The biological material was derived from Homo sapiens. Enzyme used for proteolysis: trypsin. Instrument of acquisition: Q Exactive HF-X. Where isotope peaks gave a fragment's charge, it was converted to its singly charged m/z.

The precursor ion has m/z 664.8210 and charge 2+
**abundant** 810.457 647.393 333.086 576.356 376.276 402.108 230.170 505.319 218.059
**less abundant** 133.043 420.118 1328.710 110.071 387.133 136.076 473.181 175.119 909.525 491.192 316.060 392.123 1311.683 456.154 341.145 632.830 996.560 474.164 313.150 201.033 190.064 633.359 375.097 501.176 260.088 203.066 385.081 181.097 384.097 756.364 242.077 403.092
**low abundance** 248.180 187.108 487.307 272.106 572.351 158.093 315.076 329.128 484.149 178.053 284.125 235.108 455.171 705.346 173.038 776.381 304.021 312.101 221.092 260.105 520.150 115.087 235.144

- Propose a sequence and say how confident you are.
  C[+57.0215]GDSVYAAEK[+229.1629]
Match probability: 99%

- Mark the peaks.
  y1 = 376.276, y2 = 505.319, y3 = 576.356, y4 = 647.393, y5 = 810.457, y6 = 909.525, y7 = 996.560, b2 = 218.059, b3 = 333.086, b4 = 420.118, y2-H2O = 487.307, b3-H2O = 315.076, b4-H2O = 402.108, b5-H2O = 501.176, a1 = 133.043, a2 = 190.064, a4 = 392.123, int(SV) = 187.108, int(DS) = 203.066, int(YA) = 235.108, int(GDS-H2O) = 242.077, int(GDS) = 260.088, imm Y = 136.076, whole tag = 230.170

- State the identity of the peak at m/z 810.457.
  m/z 810.457: y5, the last 5 residues (YAAEK), charge 1+.

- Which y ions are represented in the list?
  y1, y2, y3, y4, y5, y6 and y7.